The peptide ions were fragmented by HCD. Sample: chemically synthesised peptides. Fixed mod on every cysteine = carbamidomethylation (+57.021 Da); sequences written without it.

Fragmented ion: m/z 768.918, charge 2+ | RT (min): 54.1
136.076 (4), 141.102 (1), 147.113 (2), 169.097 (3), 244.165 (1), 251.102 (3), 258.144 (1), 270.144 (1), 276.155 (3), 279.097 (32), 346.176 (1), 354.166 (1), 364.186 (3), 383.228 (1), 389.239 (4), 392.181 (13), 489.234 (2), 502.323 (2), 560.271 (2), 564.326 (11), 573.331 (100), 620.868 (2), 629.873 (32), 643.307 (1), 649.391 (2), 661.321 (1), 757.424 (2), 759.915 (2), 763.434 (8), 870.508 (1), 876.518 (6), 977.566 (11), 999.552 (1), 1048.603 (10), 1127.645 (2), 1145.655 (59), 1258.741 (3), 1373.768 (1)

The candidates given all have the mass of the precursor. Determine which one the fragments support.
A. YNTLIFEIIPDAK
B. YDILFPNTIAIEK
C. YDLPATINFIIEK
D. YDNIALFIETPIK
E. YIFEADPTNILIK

C - YDLPATINFIIEK. Number of matched b and y ions: 2 for A, 10 for B, 19 for C, 5 for D and 2 for E.

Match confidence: almost certain, 99%
Peaks accounted for: immonium Y at 136.076 | internal PA-CO at 141.102 | y1 at 147.113 | internal PA at 169.097 | a2 at 251.102 | y2-H2O at 258.144 | internal PAT at 270.144 | y2 at 276.155 | b2 at 279.097 | a3 at 364.186 | internal LPAT at 383.228 | y3 at 389.239 | b3 at 392.181 | b4 at 489.234 | y4 at 502.323 | b5 at 560.271 | y10-H2O^2 at 564.326 | y10^2 at 573.331 | y11-H2O^2 at 620.868 | y11^2 at 629.873 | b6-H2O at 643.307 | y5 at 649.391 | b6 at 661.321 | precursor-H2O^2 at 759.915 | y6 at 763.434 | y7 at 876.518 | y8 at 977.566 | y9 at 1048.603 | y10-H2O at 1127.645 | y10 at 1145.655 | y11 at 1258.741 | y12 at 1373.768